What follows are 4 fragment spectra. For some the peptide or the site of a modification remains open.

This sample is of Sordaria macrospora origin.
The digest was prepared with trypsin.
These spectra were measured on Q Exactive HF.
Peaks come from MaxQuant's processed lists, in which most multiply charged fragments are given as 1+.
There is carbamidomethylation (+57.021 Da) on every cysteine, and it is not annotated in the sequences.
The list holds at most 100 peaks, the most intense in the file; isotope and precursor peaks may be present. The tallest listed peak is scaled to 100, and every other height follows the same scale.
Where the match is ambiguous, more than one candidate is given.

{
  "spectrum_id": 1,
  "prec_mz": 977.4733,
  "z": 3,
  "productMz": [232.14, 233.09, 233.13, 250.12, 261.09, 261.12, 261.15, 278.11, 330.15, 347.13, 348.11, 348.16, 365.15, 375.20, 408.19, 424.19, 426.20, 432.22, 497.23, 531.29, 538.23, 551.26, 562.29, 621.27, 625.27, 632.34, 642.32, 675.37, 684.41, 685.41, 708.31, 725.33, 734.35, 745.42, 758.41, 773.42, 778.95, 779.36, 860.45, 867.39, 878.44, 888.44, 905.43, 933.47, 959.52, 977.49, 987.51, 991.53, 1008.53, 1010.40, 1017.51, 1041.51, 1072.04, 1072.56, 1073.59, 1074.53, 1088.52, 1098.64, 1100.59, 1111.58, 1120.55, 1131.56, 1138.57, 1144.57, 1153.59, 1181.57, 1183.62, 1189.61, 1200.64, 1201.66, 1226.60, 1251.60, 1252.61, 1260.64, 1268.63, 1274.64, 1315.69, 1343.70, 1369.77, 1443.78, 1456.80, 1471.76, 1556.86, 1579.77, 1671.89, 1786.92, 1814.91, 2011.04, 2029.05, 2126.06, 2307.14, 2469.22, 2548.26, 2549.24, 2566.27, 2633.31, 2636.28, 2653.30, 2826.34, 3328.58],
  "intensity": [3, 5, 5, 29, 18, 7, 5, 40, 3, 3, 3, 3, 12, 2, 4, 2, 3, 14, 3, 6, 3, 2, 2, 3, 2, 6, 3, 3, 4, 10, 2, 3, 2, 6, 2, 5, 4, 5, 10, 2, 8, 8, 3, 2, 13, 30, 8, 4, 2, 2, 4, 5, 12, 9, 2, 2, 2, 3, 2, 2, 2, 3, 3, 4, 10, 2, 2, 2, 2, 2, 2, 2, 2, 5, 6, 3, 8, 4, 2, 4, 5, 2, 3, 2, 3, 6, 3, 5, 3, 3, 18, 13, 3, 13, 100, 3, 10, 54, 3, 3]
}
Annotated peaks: 261.15 y2, 375.20 y3, 432.22 y4, 531.29 y5, 632.34 y6, 745.42 y7, 860.45 y8, 959.52 y9, 1200.64 y11, 1315.69 y12, 1443.78 y13, 1556.86 y14, 778.95 y14++, 1671.89 y15, 1786.92 y16, 2029.05 y18, 1072.04 y19++, 1153.59 y20++, 2469.22 y21, 2566.27 y22, 2653.30 y23, 278.11 b2, 365.15 b3, 625.27 b5, 2011.04 y18-H2O, 2126.06 y19-NH3, 1144.57 y20-H2O++, 1226.60 y21-NH3++, 2548.26 y22-H2O, 2549.24 y22-NH3, 1274.64 y22-H2O++, 2636.28 y23-NH3, 261.09 b2-NH3, 347.13 b3-H2O, 348.11 b3-NH3, 250.12 a2, 233.13 internal-PY-CO, 261.12 internal-PY, 424.19 internal-PYY, 538.23 internal-PYYN
Ranking:
- NYSPYYNT[+27.9949]IDDLKDQIVDLTVGNNK, probability 85%
Precursor error: -0.0 ppm; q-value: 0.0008; Protein: Keratin, type I cytoskeletal 9 (KRT9, P35527); Location: 200-224; Taxon: Homo sapiens; Neutral mass: 2929.398 Da; Residues whose order the peaks leave open: N1-Y2, T8-I9, Q15-I16, N24-K25

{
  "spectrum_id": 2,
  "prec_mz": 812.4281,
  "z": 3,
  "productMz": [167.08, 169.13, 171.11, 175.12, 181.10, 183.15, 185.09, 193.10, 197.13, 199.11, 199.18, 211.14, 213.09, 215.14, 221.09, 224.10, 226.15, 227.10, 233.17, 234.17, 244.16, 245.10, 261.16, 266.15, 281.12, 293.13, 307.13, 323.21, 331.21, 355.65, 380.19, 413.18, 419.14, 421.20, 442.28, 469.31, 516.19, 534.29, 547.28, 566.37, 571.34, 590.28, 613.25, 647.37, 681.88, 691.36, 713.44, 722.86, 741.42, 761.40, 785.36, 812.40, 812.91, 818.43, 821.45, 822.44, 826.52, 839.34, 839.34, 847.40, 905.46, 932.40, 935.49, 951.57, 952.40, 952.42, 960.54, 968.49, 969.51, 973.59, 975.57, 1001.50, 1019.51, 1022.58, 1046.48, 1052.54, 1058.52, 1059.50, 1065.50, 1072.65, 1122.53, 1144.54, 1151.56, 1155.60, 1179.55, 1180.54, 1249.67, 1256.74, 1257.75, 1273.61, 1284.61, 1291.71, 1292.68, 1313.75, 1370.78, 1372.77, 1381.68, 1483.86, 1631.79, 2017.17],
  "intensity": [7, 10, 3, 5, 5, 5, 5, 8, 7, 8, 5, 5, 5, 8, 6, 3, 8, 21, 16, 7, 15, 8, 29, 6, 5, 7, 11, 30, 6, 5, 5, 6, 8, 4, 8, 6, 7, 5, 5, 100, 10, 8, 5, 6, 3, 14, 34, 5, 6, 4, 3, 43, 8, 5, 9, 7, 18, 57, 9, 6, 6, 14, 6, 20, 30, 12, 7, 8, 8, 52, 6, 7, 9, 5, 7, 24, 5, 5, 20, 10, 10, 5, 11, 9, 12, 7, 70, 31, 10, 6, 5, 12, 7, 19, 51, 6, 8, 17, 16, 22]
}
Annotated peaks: 175.12 y1, 442.28 y4, 741.42 y7, 951.57 y9, 1022.58 y10, 1291.71 y13, 199.11 b2, 785.36 b9, 932.40 b10, 1144.54 b12, 1372.77 y14-H2O, 181.10 b2-H2O, 171.11 a2
Ranking:
- PTGGAGCIAM[+15.9949]LVGPDAPIAVEPGLR, probability 50%
Neutral mass: 2434.262 Da

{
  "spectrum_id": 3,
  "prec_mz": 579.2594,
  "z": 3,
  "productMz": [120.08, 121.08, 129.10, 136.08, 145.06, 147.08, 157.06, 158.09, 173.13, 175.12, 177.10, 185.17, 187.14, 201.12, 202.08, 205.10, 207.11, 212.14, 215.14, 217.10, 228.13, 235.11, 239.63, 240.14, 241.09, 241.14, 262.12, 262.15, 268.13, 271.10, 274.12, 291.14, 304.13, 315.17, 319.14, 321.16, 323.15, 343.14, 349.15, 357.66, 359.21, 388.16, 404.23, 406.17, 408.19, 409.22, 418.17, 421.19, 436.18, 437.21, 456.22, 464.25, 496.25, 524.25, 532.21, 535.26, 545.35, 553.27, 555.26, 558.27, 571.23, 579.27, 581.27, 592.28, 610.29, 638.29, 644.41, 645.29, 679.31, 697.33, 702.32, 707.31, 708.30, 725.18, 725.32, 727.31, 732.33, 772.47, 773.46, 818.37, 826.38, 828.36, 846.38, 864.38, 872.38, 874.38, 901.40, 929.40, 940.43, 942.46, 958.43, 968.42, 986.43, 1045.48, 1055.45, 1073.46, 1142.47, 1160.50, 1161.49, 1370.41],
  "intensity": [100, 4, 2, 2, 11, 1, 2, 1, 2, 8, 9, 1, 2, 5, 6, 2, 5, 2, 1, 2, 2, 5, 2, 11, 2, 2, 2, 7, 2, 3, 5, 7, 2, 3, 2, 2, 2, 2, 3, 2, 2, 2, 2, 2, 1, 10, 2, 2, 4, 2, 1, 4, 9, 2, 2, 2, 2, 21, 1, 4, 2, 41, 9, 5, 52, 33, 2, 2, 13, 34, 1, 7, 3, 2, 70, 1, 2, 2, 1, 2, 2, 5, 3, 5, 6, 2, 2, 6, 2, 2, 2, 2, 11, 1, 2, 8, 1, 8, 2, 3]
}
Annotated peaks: 175.12 y1, 262.15 y2, 409.22 y3, 496.25 y4, 553.27 y5, 610.29 y6, 725.32 y7, 929.40 y9, 986.43 y10, 1073.46 y11, 1160.50 y12, 145.06 b2, 315.17 b4, 864.38 b11, 158.09 y1-NH3, 239.63 y4-H2O++, 535.26 y5-H2O, 268.13 y5-H2O++, 592.28 y6-H2O, 707.31 y7-H2O, 708.30 y7-NH3, 968.42 y10-H2O, 1055.45 y11-H2O, 645.29 y13-H2O++, 240.14 b3-H2O, 558.27 b7-H2O, 732.33 b9-H2O, 846.38 b11-H2O, 173.13 internal-SL-CO, 177.10 internal-GF-CO, 201.12 internal-SL, 202.08 internal-SGG, 205.10 internal-GF, 207.11 internal-FS-CO, 217.10 internal-FS-H2O, 228.13 internal-LGG, 235.11 internal-FS, 262.12 internal-GGF, 319.14 internal-GGGF, 120.08 F immonium, 121.08 F immonium iso1, 241.14 b3-H2O iso1
Ranking:
- GSLGGGFSSGGFS[+27.9949]GGSFSR, probability 90%
Precursor error: -2.0 ppm; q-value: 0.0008; Protein: Keratin, type I cytoskeletal 10 (KRT10, P13645); Location: 41-59; Taxon: Homo sapiens; Neutral mass: 1734.756 Da; Residues whose order the peaks leave open: G1-S2, L3-G4, G5-F7

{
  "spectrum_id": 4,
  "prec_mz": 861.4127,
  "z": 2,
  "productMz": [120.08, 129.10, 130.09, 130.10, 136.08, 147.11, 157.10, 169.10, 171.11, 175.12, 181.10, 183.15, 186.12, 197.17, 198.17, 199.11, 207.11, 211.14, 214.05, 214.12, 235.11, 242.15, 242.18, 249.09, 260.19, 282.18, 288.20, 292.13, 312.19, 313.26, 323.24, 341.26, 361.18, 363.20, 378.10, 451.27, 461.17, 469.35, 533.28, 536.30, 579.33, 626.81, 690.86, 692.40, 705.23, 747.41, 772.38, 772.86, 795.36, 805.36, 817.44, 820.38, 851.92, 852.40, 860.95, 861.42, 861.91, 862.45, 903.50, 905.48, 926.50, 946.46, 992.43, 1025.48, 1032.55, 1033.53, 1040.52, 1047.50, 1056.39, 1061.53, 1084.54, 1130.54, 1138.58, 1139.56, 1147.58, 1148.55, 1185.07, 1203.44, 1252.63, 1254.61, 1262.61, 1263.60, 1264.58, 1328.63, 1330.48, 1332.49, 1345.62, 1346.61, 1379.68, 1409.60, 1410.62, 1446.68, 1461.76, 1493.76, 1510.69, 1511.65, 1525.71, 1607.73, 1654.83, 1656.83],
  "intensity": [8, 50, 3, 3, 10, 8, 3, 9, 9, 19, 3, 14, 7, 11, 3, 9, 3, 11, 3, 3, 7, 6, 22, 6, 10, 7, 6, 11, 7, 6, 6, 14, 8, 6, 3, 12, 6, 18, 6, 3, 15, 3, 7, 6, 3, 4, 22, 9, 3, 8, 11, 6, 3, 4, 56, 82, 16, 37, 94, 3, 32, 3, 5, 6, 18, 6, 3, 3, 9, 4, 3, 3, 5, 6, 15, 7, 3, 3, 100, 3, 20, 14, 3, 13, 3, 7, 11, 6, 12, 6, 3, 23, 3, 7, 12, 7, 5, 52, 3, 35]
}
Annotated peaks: 175.12 y1, 288.20 y2, 451.27 y3, 579.33 y4, 903.50 y7, 1032.55 y8, 1147.58 y9, 1262.61 y10, 1510.69 y12, 1607.73 y13, 211.14 b2, 312.19 b3, 1130.54 y9-NH3, 795.36 y13-H2O++, 183.15 a2, 852.40 precursor-NH3++, 378.10 internal-M[+15.9949]DD, 461.17 internal-PTM[+15.9949]D, 136.08 Y immonium
Ranking:
- LPTM[+15.9949]DDEPNLQYIR picked at isotope +1, probability 99%
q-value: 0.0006; Protein: Cytochrome P450 (SMACR_00598, A0A8S8ZMZ3); Location: 315-328; Taxon: Sordaria macrospora; Neutral mass: 1720.811 Da (M+1 peak); Residues whose order the peaks leave open: P8-L10